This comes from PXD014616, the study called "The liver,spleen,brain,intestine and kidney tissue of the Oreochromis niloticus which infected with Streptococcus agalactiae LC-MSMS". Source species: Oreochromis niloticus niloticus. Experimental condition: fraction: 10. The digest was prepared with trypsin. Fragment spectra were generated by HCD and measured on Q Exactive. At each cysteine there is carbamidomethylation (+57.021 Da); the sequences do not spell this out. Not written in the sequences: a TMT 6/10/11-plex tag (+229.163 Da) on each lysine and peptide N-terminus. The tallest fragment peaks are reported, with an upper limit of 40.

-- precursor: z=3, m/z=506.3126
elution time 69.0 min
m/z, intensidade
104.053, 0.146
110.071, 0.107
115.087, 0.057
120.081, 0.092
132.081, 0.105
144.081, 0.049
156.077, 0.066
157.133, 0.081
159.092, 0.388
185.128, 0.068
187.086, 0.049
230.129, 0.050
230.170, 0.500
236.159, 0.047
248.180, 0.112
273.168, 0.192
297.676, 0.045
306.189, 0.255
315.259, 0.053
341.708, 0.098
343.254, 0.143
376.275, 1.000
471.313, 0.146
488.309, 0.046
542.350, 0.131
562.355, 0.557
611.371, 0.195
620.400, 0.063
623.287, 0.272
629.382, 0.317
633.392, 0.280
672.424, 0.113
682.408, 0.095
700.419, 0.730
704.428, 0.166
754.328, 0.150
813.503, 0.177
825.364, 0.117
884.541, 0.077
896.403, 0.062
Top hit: LQASALAAWK
Confidence: 99%
Competing matches: none found
PTMs: only the fixed ones
Formula: C65[13C]8H119N15[15N]2O17
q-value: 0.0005
Termini: one end was not made by the enzyme
Residues whose order the peaks leave open: none
Ions assigned:
- internal-AL-CO, 157.133
- imm. W, 159.092
- internal-AL, 185.128
- whole tag, 230.170
- y2-NH3 2+, 273.168
- a1, 315.259
- b1, 343.254
- y1, 376.275
- b2, 471.313
- b3, 542.350
- y2, 562.355
- b4-H2O, 611.371
- b4, 629.382
- y3, 633.392
- a5, 672.424
- b5-H2O, 682.408
- b5, 700.419
- y4, 704.428
- b6, 813.503
- b7, 884.541